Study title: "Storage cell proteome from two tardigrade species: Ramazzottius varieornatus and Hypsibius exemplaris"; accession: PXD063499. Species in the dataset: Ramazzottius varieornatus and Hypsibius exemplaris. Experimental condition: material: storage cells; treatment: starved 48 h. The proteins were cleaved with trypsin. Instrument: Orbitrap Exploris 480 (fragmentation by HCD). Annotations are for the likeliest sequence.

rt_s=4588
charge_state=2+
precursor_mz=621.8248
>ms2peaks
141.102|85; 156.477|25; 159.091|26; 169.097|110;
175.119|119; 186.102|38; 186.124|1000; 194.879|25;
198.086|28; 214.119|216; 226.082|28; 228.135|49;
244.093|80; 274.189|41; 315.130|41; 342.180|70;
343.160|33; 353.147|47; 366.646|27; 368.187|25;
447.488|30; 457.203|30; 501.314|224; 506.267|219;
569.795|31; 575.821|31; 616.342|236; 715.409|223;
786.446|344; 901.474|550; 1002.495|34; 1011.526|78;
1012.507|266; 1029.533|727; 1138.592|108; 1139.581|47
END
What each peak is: a2 = 186.12, y9 = 1029.53, y8 = 901.47, y7 = 786.45, y9-NH3 = 1012.51, y5 = 616.34, y4 = 501.31, y6 = 715.41, y9-H2O²⁺ = 506.27, b2 = 214.12, y1 = 175.12, int. QD = 244.09, y9-H2O = 1011.53, b3 = 342.18, int. VQ = 228.14, int. QDA = 315.13, y2 = 274.19, int. VQD = 343.16, b4 = 457.20
Best match: NVQDAVDNLVR
Posterior probability: 0.99
Molecular formula: C51H87N17O19; Bonds covered: 8 of 10; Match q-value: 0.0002; Taxon: Ramazzottius varieornatus; Neutral mass: 1241.635 Da; Residues the ladder does not order: N1-V2, N8-L9